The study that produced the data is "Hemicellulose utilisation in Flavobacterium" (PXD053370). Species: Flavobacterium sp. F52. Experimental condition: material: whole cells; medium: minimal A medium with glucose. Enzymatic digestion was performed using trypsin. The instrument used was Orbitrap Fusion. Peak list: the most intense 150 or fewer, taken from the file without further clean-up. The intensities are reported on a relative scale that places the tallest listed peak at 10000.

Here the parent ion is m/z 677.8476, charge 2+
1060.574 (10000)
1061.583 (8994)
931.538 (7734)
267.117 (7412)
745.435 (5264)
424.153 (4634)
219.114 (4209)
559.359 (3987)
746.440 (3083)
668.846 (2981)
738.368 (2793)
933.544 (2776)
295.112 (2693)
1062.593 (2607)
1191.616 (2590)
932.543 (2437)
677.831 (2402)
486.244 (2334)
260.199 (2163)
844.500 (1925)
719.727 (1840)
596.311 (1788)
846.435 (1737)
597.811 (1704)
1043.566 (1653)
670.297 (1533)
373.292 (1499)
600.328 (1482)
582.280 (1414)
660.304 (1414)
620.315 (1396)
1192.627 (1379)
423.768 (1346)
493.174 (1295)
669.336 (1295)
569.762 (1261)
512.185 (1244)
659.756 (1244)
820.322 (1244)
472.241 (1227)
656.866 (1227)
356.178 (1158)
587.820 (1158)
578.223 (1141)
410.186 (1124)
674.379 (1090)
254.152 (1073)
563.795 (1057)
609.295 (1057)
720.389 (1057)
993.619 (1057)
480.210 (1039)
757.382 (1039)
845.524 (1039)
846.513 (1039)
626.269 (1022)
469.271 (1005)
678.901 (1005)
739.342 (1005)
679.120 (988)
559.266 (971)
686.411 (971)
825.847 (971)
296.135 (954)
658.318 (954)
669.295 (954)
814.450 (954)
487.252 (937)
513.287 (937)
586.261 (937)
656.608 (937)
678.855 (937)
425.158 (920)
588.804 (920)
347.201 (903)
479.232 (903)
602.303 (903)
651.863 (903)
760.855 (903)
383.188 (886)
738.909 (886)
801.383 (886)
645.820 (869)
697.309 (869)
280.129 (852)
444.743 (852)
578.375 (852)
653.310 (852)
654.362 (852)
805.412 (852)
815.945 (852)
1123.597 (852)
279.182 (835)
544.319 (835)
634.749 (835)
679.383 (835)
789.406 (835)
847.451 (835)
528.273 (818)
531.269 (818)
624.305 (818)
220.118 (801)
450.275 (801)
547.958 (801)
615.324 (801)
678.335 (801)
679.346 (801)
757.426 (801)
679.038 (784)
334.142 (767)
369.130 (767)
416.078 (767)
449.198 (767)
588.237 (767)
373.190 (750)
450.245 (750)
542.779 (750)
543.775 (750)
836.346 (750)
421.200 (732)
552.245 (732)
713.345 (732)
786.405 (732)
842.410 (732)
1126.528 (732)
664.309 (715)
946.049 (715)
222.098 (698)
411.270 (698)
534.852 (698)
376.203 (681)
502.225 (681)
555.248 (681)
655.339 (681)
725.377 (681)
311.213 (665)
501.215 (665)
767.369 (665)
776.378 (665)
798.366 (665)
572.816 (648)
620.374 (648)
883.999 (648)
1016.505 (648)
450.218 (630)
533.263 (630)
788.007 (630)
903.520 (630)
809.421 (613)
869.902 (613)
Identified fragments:
260.199 y2+ +LK
559.359 y4+ +WL
745.435 y5+ +W
844.500 y6+ +V
931.538 y7+ +S
1060.574 y8+ +E
1191.616 y9+ +M
596.311 y9++
295.112 b2+ +YM
424.153 b3+ +E
1043.566 y8-NH3+
493.174 b4-H2O+
267.117 a2+
668.846 p-H2O++
669.336 p-NH3++
502.225 internal ESVW
559.266 internal SVWW
425.158 b3+ M+1
746.440 y5+ M+1
932.543 y7+ M+1
933.544 y7+ M+2
1061.583 y8+ M+1
1062.593 y8+ M+2
1192.627 y9+ M+1
Candidate: YMESVWWLLK (99%)
Modifications: none; Precursor mass error: +1.1 ppm; Intensity explained: 40%; Cleavages seen: 7 of 9